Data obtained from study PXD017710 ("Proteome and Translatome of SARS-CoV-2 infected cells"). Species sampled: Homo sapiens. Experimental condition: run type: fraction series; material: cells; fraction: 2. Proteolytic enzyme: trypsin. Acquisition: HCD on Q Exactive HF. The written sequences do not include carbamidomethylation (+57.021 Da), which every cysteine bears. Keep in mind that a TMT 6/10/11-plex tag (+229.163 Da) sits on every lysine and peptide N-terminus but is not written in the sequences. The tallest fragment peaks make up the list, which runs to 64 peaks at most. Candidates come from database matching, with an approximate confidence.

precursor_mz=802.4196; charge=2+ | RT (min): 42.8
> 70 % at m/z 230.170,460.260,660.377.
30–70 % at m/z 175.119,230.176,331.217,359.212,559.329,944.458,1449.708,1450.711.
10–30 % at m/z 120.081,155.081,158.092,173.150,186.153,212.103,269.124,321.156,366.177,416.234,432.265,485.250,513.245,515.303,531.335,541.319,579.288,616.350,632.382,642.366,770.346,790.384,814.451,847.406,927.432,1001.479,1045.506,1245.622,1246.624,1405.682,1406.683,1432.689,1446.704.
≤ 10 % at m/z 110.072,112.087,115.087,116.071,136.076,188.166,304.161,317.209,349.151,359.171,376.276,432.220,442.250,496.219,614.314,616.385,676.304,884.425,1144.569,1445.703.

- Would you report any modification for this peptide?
  No.

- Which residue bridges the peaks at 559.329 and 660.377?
  The gap is 101.048, which matches threonine (T), residue mass 101.048.

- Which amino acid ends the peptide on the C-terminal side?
  Arginine (R)

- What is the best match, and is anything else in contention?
  ETVTPGPNFQER
Match confidence: secure, 99%
Other possibilities: nothing close

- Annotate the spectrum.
  112.087 -> imm R-NH3, 120.081 -> imm F, 155.081 -> int(PG), 158.092 -> y(1)-NH3, 175.119 -> y(1), 212.103 -> int(PN), 230.170 -> intact tag, 269.124 -> int(GPN), 304.161 -> y(2), 331.217 -> a(1), 359.171 -> int(PNF), 359.212 -> b(1), 366.177 -> int(PGPN), 432.220 -> y(3), 432.265 -> a(2), 442.250 -> b(2)-H2O, 460.260 -> b(2), 513.245 -> int(PGPNF), 531.335 -> a(3), 541.319 -> b(3)-H2O, 559.329 -> b(3), 579.288 -> y(4), 614.314 -> y(11)-H2O^2, 632.382 -> a(4), 642.366 -> b(4)-H2O, 660.377 -> b(4), 676.304 -> y(5)-NH3, 790.384 -> y(6), 814.451 -> b(6), 847.406 -> y(7), 927.432 -> y(8)-NH3, 944.458 -> y(8), 1045.506 -> y(9), 1144.569 -> y(10), 1245.622 -> y(11), 1246.624 -> y(11) 13C